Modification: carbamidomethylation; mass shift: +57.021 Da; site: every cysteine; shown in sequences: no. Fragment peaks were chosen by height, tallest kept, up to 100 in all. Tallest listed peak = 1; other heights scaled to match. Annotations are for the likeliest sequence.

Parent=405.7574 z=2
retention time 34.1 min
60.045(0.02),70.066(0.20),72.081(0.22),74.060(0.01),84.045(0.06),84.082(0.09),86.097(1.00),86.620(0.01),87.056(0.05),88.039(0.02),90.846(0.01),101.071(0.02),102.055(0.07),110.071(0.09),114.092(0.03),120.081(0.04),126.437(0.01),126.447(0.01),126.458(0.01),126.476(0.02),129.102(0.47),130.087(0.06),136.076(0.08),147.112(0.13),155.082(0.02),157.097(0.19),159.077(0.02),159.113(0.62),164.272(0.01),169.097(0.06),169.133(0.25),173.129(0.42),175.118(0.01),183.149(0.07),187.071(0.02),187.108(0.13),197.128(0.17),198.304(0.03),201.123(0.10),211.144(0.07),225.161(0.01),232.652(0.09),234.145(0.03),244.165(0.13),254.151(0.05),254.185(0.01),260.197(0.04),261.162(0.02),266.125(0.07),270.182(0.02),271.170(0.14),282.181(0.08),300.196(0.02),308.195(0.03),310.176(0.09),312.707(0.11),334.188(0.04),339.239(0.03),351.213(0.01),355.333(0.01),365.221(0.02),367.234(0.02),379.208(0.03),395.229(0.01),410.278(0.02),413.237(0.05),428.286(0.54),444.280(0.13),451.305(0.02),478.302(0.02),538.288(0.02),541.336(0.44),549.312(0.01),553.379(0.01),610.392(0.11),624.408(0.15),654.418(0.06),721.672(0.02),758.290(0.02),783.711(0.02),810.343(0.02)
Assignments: Imm-L/I at 86.097 | a2 at 129.102 | y5 at 541.336 | internal IS-CO at 173.129 | Imm-V at 72.081 | Imm-P at 70.066 | b2 at 157.097 | y5^2+ at 271.170 | y1 at 147.112 | y4 at 444.280 | internal IS at 201.123 | Imm-K-NH3 at 84.082 | internal LP at 211.144 | internal LP-CO at 183.149 | y1-NH3 at 130.087 | y6 at 654.418 | y2 at 234.145 | internal LPP at 308.195 | a4 at 339.239 | b4 at 367.234 | b3 at 270.182 | Imm-S at 60.045 | internal PPIS at 395.229
ID: GVLPPISK (prob. 0.95)
Mods: none; Calculated mass: 809.5011 Da; Precursor error: -1.0 ppm; Bonds covered: 5 of 7; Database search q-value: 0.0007; Protein: Phosphoenolpyruvate carboxykinase (ATP) (SMACR_00695, A0A8S8ZZC0); Residues: 405-412; Taxon: Sordaria macrospora; Residues whose order the peaks leave open: G1-V2, P5-I6

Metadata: Species of origin: Sordaria macrospora. The sample: strain: R19027 (wild type); genotype: wild type; genome: PRJNA391581; material: mycelium; time: 7 days; medium: BMM liquid medium; method: trypsin digestion, pH 8. Digestion enzyme: trypsin.